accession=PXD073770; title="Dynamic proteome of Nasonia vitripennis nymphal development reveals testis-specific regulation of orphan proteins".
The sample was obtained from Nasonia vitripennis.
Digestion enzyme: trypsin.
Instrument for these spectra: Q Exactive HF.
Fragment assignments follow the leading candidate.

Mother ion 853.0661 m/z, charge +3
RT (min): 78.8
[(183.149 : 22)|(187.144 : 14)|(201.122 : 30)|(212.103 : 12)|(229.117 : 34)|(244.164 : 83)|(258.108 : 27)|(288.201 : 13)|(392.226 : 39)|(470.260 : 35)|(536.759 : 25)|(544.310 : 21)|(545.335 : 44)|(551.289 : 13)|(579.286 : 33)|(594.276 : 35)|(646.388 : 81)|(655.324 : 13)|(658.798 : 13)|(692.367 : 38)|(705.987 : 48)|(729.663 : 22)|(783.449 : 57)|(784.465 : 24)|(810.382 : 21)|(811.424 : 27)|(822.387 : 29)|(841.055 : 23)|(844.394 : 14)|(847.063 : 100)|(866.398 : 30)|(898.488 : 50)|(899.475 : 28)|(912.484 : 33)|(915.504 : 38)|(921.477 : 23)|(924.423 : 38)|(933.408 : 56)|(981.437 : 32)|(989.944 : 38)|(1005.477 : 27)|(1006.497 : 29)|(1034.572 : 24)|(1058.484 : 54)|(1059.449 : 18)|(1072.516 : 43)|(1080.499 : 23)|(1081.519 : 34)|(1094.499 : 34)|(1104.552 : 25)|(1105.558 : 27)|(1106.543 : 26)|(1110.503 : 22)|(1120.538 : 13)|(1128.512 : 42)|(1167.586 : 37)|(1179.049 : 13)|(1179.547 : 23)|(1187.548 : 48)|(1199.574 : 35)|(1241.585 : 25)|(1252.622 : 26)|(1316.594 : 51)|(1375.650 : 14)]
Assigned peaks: internal-SL (201.122) | b3 (258.108) | y7^2+ (392.226) | y9^2+ (536.759) | y5 (545.335) | a6 (551.289) | b6 (579.286) | y10^2+ (594.276) | y6 (646.388) | y11^2+ (658.798) | b7 (692.367) | y7 (783.449) | y14-H2O^2+ (844.394) | p-H2O^3+ (847.063) | y8 (912.484) | y15-H2O^2+ (924.423) | y15^2+ (933.408) | b9 (981.437) | y16^2+ (989.944) | y17^2+ (1058.484) | y9 (1072.516) | b10-H2O (1110.503) | b10 (1128.512) | y20^2+ (1179.049) | y20^2+ iso1 (1179.547) | y10 (1187.548) | b11 (1241.585) | y11 (1316.594)
Likeliest peptide: EAGLAHLC(cam)EFIEDC(cam)EHTSLAVR - 0.99
PTMs: carbamidomethylation on C8 and carbamidomethylation on C14 | Calculated mass: 2556.1737 Da | Share of listed intensity explained: 52% | Bond coverage: 14 of 21 | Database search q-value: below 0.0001 | Organism: Nasonia vitripennis | Stretches of unproven order: E1-A2, L4-A5, C8-E9, S18-R22